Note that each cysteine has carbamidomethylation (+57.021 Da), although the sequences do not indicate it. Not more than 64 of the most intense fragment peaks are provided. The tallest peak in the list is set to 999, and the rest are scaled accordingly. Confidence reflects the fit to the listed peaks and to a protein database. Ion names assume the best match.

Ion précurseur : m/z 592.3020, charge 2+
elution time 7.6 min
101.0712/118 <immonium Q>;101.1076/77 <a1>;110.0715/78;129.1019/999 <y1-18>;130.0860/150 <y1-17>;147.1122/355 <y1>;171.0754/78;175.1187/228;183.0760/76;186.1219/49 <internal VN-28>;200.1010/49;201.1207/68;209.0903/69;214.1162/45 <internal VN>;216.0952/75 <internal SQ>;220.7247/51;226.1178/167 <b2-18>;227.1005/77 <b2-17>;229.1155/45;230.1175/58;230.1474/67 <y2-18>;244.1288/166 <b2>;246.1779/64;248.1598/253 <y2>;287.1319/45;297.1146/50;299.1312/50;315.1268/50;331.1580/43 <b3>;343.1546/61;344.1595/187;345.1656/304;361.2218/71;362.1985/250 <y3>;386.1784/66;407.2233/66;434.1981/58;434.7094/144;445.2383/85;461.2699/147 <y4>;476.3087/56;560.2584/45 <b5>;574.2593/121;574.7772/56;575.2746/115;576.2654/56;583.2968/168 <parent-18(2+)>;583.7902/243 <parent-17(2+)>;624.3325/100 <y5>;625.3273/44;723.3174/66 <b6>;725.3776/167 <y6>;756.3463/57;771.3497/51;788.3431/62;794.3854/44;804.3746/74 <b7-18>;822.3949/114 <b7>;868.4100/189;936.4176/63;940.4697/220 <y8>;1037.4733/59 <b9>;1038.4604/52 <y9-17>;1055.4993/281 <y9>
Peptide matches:
1) KDSQTYVNTK: 99%
PTMs: none; Molecular formula: C50H82N14O19; Calculated mass: 1182.5881 Da; Precursor mass error: +1.2 ppm; Backbone bonds with an ion: 9 of 9; Precursor neutral mass: 1182.589 Da; Order taken from the database: none

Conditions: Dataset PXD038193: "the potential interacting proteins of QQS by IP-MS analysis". Origin (species): Arabidopsis thaliana. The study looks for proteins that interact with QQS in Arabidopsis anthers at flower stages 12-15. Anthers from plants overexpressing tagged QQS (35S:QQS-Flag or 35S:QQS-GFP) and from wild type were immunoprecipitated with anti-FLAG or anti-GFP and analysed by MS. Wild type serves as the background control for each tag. Sample details: material: anthers; time: flower stage 12-15; genotype: QQS overexpression (35S:QQS-Flag); extract: anti-FLAG immunoprecipitation. Digestion of the proteins employed trypsin. Instrument: LTQ; fragmentation: HCD.